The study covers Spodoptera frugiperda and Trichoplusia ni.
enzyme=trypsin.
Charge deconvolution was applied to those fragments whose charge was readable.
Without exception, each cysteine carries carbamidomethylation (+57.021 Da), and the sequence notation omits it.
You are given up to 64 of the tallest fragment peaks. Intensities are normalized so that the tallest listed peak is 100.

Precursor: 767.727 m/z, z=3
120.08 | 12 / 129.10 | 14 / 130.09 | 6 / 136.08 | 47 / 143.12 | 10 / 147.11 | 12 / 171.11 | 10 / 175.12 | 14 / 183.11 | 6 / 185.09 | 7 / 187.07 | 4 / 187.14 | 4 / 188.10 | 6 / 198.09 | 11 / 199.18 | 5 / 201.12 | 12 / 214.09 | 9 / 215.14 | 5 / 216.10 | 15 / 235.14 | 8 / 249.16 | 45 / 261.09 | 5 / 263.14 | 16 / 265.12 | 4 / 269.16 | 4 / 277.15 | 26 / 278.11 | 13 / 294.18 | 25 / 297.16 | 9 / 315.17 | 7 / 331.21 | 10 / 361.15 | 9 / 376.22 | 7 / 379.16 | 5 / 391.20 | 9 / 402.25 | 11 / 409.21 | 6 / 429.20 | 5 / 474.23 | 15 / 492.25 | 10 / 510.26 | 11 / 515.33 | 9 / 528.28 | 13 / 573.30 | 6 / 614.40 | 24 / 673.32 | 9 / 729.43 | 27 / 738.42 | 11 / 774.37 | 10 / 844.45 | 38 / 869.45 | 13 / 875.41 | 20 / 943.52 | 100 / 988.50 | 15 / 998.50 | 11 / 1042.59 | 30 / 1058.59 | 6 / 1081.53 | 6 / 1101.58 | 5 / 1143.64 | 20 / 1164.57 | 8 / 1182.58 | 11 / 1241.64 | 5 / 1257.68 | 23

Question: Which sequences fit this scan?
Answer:
1) VANKDPLMETTLLTTYTDFK (0.99)

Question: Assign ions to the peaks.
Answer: imm(Y) 136.08 | y2-NH3 277.15 | y2 294.18 | y7 875.41 | y8 988.50 | y1-H2O 129.10 | b5 528.28 | b8 869.45 | imm(F) 120.08 | y1 147.11 | b9 998.50 | b11-H2O 1182.58 | y4 510.26 | b7 738.42 | y6 774.37 | a2 143.12 | b2 171.11 | y4-H2O 492.25 | y5 673.32 | y3-H2O 391.20 | y1-NH3 130.09 | y3 409.21 | b10-H2O 1081.53 | y9 1101.58 | y7-H2O^2+ 429.20

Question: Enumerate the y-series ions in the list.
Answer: y1, y2, y3, y4, y5, y6, y7, y8 and y9.

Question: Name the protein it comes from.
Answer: SFRICE_000493 (SFRICE_000493, A0A2H1V3T8, Spodoptera frugiperda), residues 39 to 58; it is shared, with other genes numbering 2.

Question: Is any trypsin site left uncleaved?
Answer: It contains 1, located after K4.